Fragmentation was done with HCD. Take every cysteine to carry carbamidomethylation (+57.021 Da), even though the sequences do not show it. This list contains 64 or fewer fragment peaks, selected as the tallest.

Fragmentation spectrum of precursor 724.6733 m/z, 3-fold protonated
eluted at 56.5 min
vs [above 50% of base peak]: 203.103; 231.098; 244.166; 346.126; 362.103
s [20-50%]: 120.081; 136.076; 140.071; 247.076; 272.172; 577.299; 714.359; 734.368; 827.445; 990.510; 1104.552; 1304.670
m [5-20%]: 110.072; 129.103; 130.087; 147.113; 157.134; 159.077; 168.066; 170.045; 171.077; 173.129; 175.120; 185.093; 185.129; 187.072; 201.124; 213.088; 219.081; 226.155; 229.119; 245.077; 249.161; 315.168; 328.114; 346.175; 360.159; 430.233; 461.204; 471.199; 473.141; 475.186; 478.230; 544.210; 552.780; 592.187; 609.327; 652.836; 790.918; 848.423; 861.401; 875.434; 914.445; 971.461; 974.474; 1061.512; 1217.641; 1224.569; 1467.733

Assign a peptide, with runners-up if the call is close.
- TEDMDLYSINYLHFGEPK (0.99)

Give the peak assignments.
imm(H)	110.072
imm(F)	120.081
y1-H2O	129.103
y1-NH3	130.087
imm(Y)	136.076
y1	147.113
int. GE-CO	159.077
int. SI-CO	173.129
int. GE	187.072
int. SI	201.124
a2	203.103
b2-H2O	213.088
int. DM-CO	219.081
y2-H2O	226.155
int. DL	229.119
b2	231.098
y2	244.166
int. ED	245.077
int. DM	247.076
int. SIN	315.168
b3-H2O	328.114
b3	346.126
int. MDL	360.159
int. DMD	362.103
y4	430.233
int. HFGE	471.199
int. DMDL	475.186
int. YSIN	478.230
y9²⁺	552.780
y5	577.299
y10²⁺	609.327
y11²⁺	652.836
y6	714.359
y12²⁺	734.368
y13²⁺	790.918
y7	827.445
y14²⁺	848.423
y16²⁺	971.461
y8	990.510
y9	1104.552
y10	1217.641
y11	1304.670
y12	1467.733